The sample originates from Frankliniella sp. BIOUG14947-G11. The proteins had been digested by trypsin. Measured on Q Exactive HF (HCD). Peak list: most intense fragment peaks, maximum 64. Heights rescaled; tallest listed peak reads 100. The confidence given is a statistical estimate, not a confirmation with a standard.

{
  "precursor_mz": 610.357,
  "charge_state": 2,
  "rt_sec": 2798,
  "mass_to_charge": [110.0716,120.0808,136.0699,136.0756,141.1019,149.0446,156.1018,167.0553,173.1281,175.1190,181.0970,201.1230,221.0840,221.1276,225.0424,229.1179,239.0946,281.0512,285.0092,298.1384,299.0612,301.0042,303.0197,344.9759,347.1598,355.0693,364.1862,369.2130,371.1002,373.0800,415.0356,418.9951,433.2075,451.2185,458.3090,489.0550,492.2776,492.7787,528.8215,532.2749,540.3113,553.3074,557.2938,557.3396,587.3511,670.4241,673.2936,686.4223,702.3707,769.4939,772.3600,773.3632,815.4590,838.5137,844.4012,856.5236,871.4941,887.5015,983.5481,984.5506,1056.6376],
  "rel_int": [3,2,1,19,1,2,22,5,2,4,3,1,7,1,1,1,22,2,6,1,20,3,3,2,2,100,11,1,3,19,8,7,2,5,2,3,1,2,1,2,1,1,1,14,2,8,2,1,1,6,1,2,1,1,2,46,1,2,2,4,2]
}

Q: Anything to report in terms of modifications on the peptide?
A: Yes, the peptide bears lactylation on K2.

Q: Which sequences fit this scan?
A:
1) YK[Lactyl]SVLPTIAR (0.90)

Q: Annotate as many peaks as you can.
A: imm(Y) (136.0756) | y1 (175.1190) | b2-NH3 (347.1598) | b2 (364.1862) | b3-H2O (433.2075) | b3 (451.2185) | y9 2+ (528.8215) | b4-H2O (532.2749) | y5-NH3 (540.3113) | y5 (557.3396) | y6 (670.4241) | y7 (769.4939) | y8-H2O (838.5137) | y8 (856.5236) | y9 (1056.6376)

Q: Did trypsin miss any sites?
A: No missed cleavages.

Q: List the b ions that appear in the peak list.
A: b2 and b3.

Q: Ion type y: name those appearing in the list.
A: y1, y5, y6, y7, y8 and y9.

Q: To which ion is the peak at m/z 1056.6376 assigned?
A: That's y9 at m/z 1056.6376, in other words the last 9 residues (KSVLPTIAR), charge 1+.